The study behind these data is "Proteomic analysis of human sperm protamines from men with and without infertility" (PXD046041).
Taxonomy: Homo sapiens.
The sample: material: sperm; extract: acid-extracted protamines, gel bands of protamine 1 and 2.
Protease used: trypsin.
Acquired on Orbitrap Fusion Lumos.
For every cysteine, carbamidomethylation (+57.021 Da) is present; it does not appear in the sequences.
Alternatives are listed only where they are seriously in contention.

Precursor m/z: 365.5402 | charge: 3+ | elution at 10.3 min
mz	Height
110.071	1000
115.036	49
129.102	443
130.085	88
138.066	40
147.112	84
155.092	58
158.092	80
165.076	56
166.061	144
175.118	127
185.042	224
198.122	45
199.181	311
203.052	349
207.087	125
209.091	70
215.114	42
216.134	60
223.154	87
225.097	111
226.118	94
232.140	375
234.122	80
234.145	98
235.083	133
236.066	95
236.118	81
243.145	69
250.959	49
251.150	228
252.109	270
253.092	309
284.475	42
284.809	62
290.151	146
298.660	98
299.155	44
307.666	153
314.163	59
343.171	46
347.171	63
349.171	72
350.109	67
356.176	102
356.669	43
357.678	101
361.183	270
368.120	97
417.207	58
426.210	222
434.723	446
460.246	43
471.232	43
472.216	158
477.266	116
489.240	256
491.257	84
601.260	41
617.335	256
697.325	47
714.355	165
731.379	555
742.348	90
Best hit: LLHNKQEGR - 99%
PTMs: none | Molecular formula: C46H79N17O14 | Backbone bonds with an ion: 7 of 8 | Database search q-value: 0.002 | Source protein: Semenogelin-1 (SEMG1, P04279) | Peptide ends: one end was not made by the enzyme | Residues the ladder does not order: none
Fragment assignments: [(175.118, "y1+"), (232.140, "y2+"), (361.183, "y3+"), (489.240, "y4+"), (617.335, "y5+"), (731.379, "y6+"), (434.723, "y7++"), (290.151, "y7+++"), (158.092, "y1-NH3+"), (215.114, "y2-NH3+"), (343.171, "y3-H2O+"), (471.232, "y4-H2O+"), (472.216, "y4-NH3+"), (236.118, "y4-H2O++"), (714.355, "y6-NH3+"), (357.678, "y6-NH3++"), (426.210, "y7-NH3++"), (199.181, "a2+"), (223.154, "internal LH-CO"), (243.145, "internal NK"), (251.150, "internal LH"), (252.109, "internal HN"), (110.071, "imm(H)")]